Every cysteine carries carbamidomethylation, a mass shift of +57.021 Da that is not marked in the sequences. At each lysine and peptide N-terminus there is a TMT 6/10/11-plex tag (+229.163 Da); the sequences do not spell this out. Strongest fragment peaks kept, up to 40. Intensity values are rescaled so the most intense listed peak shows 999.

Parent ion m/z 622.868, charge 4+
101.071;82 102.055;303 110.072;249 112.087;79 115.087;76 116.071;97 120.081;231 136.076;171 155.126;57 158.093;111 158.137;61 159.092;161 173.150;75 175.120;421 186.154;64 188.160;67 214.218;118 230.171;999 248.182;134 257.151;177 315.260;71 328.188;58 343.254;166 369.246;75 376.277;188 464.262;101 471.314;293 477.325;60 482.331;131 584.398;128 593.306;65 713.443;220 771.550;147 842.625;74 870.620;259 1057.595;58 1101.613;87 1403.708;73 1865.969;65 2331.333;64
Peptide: LQLELNLCQKEKER [90%]
Mods: only the fixed ones
Formula: C100[13C]12H193N26[15N]3O31S
Theoretical neutral mass: 2487.4452 Da
Intensity explained: 47%
Bonds covered: 5 of 13
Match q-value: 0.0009
From protein: Centrosomal protein of 135 kDa (CEP135, Q66GS9)
Order taken from the database: L5-E13
Identified fragments: intact tag at 230.171; y1 at 175.120; imm(E) at 102.055; b2 at 471.314; b4 at 713.443; b1 at 343.254; b3 at 584.398; y1-NH3 at 158.093; imm(Q) at 101.071; imm(R-NH3) at 112.087; a1 at 315.260

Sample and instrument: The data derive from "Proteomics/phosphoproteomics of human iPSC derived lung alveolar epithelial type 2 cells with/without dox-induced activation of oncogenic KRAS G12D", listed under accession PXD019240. The origin of the sample is Homo sapiens. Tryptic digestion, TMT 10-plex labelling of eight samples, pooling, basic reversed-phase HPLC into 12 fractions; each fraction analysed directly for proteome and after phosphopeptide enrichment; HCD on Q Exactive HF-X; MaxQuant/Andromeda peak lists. Conditions of this sample: strain: iPSC line with NKX2-1 GFP and SFTPC tdTomato reporters; material: iPSC-derived alveolar epithelial type 2 cells; genotype: doxycycline-inducible KRAS G12D in AAVS1; extract: whole proteome; tmt mix: doxycycline vs vehicle. Proteins were digested with trypsin. What were the spectra measured on? Q Exactive HF-X. Fragment peaks have been charge-reduced to 1+ wherever their charge could be determined.